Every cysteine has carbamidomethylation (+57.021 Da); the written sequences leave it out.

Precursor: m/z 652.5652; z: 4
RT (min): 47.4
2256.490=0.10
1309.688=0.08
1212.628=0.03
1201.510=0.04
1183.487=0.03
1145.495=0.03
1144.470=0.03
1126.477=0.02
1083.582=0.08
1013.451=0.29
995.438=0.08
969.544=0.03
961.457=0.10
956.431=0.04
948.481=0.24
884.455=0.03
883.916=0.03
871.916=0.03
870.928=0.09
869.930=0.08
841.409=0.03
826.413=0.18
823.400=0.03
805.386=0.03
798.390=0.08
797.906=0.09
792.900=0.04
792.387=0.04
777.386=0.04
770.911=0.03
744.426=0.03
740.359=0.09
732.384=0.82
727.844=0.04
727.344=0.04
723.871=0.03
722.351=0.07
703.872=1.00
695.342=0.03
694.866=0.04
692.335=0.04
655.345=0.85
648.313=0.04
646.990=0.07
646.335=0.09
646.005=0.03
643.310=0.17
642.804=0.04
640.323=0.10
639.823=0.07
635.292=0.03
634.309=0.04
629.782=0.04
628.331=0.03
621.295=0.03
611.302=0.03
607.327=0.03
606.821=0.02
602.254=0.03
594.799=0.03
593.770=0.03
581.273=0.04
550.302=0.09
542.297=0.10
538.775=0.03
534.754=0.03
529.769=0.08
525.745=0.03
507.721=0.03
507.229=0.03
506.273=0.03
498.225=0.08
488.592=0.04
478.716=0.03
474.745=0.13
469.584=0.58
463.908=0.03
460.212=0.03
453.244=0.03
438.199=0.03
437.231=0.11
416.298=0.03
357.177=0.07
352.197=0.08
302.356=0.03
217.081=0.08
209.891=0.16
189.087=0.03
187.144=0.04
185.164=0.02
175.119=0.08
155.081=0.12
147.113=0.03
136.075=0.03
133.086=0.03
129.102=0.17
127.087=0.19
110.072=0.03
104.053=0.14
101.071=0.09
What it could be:
1. TIHTASETN[+0.9840]GMGPPEGGPQEAQLRK - 0.99
Elemental formula: C108H175N33O40S | Monoisotopic mass: 2606.2395 Da | Precursor error: -3.0 ppm | Share of listed intensity explained: 70% | Precursor neutral mass: 2606.232 Da | Order taken from the database: T1-I2, A5-E7, P18-Q19, E20-Q22, L23-R24
Assignments:
mz,ion
147.113,y1
416.298,y3
744.426,y6
969.544,y8
1083.582,y10
542.297,y10++
1212.628,y11
606.821,y11++
1309.688,y12
655.345,y12++
437.231,y12+++
703.872,y13++
469.584,y13+++
732.384,y14++
488.592,y14+++
797.906,y15++
826.413,y16++
883.916,y17++
798.390,y23+++
352.197,b3
453.244,b4
740.359,b7
841.409,b8
956.431,b9
478.716,b9++
1013.451,b10
507.229,b10++
1201.510,b12
129.102,y1-H2O
646.335,y12-H2O++
694.866,y13-H2O++
723.871,y14-NH3++
506.273,b5-H2O
722.351,b7-H2O
823.400,b8-H2O
995.438,b10-H2O
498.225,b10-H2O++
1126.477,b11-H2O
1183.487,b12-H2O
187.144,a2
648.313,p-NH3++++
127.087,internal GP-CO
155.081,internal GP
189.087,internal SE-CO
217.081,internal SE
438.199,internal PPEGG
101.071,Q immonium
104.053,M immonium
110.072,H immonium
607.327,y11++ iso1

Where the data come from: This sample is of Homo sapiens origin. Sample conditions: material: cultured breast cancer cells. The digestion used trypsin. Spectra were acquired by HCD fragmentation.